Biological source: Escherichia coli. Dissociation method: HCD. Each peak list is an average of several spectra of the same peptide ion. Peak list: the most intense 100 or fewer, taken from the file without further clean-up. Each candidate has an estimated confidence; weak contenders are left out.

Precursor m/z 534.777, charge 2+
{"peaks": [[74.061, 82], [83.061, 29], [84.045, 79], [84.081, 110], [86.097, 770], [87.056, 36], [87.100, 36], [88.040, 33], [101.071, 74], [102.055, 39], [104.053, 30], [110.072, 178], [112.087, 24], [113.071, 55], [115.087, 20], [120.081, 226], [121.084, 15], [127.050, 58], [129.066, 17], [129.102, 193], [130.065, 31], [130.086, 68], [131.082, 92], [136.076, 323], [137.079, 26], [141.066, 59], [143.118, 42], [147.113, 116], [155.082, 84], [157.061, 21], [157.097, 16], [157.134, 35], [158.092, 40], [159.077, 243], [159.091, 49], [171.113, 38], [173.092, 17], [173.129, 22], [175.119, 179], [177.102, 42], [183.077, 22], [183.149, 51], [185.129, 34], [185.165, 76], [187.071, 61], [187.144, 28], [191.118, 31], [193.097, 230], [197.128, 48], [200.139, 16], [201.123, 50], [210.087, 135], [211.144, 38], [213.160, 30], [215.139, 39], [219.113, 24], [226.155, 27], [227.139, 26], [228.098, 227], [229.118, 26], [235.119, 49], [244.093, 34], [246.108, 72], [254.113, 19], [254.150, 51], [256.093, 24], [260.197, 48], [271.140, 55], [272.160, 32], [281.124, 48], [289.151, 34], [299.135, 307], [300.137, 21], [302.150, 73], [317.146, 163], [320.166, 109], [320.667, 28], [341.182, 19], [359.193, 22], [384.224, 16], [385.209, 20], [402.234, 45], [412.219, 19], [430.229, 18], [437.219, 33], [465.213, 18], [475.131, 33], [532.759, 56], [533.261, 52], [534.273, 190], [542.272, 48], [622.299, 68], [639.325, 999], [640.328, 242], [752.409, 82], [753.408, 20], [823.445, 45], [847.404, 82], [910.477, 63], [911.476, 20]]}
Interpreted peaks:
  86.10 imm. L/I
  87.10 imm. L/I isotope
  112.09 imm. R-NH3
  120.08 imm. F
  121.08 imm. F isotope
  131.08 a2
  136.08 imm. Y
  137.08 imm. Y isotope
  141.07 b2-H2O
  155.08 int. PG
  157.13 int. AI-CO
  158.09 y1-NH3
  159.08 b2
  175.12 y1
  183.15 int. IP-CO
  185.13 int. AI
  211.14 int. IP
  228.10 b3-H2O
  246.11 b3
  254.15 int. SAI-H2O
  272.16 int. SAI
  289.15 a4
  299.14 b4-H2O
  300.14 b4-H2O isotope
  302.15 int. PGF
  317.15 b4
  320.17 y5^2
  320.67 y5^2 isotope
  359.19 int. SSAI
  402.23 a5
  430.23 b5
  465.21 int. PGFY
  542.27 y4
  622.30 y5-NH3
  639.33 y5
  640.33 y5 isotope
  752.41 y6
  753.41 y6 isotope
  823.45 y7
  910.48 y8
  911.48 y8 isotope
Peptide call: ASSAIPGFYR
Certainty: near certain
PTMs: none
Theoretical neutral mass: 1067.5400 Da
Intensity explained: 62%
Cleavages seen: 6 of 9